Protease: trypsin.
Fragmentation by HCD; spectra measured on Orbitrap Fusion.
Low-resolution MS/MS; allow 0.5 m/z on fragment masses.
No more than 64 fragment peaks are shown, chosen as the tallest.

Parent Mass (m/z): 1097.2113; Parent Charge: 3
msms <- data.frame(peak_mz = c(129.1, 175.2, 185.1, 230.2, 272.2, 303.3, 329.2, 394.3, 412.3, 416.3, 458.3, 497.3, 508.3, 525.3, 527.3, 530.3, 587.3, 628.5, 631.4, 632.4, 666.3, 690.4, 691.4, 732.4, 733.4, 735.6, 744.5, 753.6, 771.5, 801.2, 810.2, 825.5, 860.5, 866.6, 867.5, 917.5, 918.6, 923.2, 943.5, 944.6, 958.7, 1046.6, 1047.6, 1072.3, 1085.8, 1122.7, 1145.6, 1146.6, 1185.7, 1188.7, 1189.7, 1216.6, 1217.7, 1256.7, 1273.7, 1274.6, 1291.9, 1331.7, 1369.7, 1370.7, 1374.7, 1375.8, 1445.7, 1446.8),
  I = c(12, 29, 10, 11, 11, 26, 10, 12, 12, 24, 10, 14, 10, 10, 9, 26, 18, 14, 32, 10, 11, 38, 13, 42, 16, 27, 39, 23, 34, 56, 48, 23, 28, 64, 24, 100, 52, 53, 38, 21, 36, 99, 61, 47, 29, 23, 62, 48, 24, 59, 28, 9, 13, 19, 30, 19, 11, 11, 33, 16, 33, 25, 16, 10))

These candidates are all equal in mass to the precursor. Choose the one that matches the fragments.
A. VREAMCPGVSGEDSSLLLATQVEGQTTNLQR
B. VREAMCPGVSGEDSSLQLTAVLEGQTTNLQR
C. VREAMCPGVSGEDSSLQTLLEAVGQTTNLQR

The answer is A, VREAMCPGVSGEDSSLLLATQVEGQTTNLQR. Totals of matched b and y ions: 26 for A, 19 for B and 17 for C.

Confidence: 0.99
Marked peaks:
m/z 917.5: y8
m/z 1046.6: y9
m/z 866.6: b17++
m/z 1145.6: y10
m/z 1047.6: y9 M+1
m/z 923.2: b18++
m/z 918.6: y8 M+1
m/z 1146.6: y10 M+1
m/z 810.2: b16++
m/z 732.4: y6
m/z 744.5: b15-H2O++
m/z 943.5: b9
m/z 690.4: b6
m/z 958.7: b19++
m/z 1374.7: y12
m/z 631.4: y5
m/z 1273.7: y11
m/z 175.2: y1
m/z 860.5: y7
m/z 530.3: y4
m/z 303.3: y2
m/z 1375.8: y12 M+1
m/z 416.3: y3
m/z 1122.7: b22++
m/z 753.6: b15++
m/z 944.6: b9 M+1
m/z 1274.6: y11 M+1
m/z 1256.7: y11-NH3
m/z 587.3: b5
m/z 733.4: y6 M+1
m/z 1445.7: y13
m/z 691.4: b6 M+1
m/z 394.3: b7++
m/z 1331.7: b13
m/z 1291.9: y25-H2O++
m/z 666.3: b13++
m/z 632.4: y5 M+1
m/z 1446.8: y13 M+1
m/z 1216.6: b12